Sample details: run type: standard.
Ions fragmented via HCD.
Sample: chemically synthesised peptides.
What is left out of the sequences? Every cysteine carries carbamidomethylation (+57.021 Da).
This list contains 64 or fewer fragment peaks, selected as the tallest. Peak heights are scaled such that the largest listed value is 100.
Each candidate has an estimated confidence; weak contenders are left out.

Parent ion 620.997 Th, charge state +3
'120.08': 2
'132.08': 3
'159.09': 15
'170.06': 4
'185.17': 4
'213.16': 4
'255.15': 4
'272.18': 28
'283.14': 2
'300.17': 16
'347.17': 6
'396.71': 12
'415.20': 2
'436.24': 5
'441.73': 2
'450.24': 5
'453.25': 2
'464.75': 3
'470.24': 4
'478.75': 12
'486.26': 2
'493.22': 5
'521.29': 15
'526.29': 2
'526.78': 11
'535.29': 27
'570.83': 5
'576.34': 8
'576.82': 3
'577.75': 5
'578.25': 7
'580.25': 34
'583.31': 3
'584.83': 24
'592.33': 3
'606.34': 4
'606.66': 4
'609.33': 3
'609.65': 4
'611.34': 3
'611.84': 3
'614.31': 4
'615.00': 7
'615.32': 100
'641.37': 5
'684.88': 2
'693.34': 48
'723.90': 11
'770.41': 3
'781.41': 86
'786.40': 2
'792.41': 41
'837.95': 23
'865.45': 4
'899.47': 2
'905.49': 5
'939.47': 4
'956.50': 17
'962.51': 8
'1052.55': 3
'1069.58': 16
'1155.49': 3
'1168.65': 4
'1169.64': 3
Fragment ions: 493.22 y(3); 580.25 y(4); 693.34 y(5); 347.17 y(5)++; 792.41 y(6); 396.71 y(6)++; 905.49 y(7); 453.25 y(7)++; 962.51 y(8); 723.90 y(12)++; 781.41 y(13)++; 837.95 y(14)++; 300.17 b(2); 415.20 b(3); 899.47 b(7); 450.24 b(7)++; 956.50 b(8); 478.75 b(8)++; 1069.58 b(9); 535.29 b(9)++; 1168.65 b(10); 584.83 b(10)++; 641.37 b(11)++; 684.88 b(12)++; 441.73 b(7)-NH3++; 939.47 b(8)-NH3; 470.24 b(8)-NH3++; 1052.55 b(9)-NH3; 526.29 b(9)-H2O++; 526.78 b(9)-NH3++; 272.18 a(2); 615.00 precursor-H2O+++; 615.32 precursor-NH3+++; 185.17 IV-CO internal; 213.16 IV internal; 486.26 LDTR internal; 159.09 imm(W)
Suggested sequence: WLDTRNLGIVISCWK
Match probability: 99%
Theoretical neutral mass: 1859.9716 Da | Intensity explained: 84%